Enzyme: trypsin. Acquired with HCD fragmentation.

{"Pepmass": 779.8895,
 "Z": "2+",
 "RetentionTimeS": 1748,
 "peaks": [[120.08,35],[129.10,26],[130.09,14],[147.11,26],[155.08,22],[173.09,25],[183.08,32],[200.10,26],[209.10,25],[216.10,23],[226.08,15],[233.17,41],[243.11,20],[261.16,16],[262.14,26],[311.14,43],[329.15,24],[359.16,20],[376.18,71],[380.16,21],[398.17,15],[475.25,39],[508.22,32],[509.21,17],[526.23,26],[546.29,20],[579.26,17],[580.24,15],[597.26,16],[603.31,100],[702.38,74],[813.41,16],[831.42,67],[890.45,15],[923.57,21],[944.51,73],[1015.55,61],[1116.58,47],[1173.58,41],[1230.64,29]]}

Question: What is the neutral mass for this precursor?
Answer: 1557.764 Da. Working: subtract the proton mass 1.00728 from the m/z, then multiply by 2.

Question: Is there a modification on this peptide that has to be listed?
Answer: None.

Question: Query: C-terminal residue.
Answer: K, lysine.

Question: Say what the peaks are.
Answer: y6 603.31, y7 702.38, y9 944.51, y3 376.18, y8 831.42, y10 1015.55, b3-H2O 311.14, y4 475.25, b2-H2O 183.08, y12 1230.64, y1 147.11, b5-H2O 526.23, y1-H2O 129.10, y2 262.14, int(AQ) 200.10, a2 173.09, b3 329.15, int(NT) 216.10, y3-NH3 359.16, int(QN) 243.11, y5 546.29, y8-H2O 813.41, b6-H2O 597.26, y1-NH3 130.09

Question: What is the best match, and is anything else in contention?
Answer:
#1 EAQNTALEVGAVNDK: 99%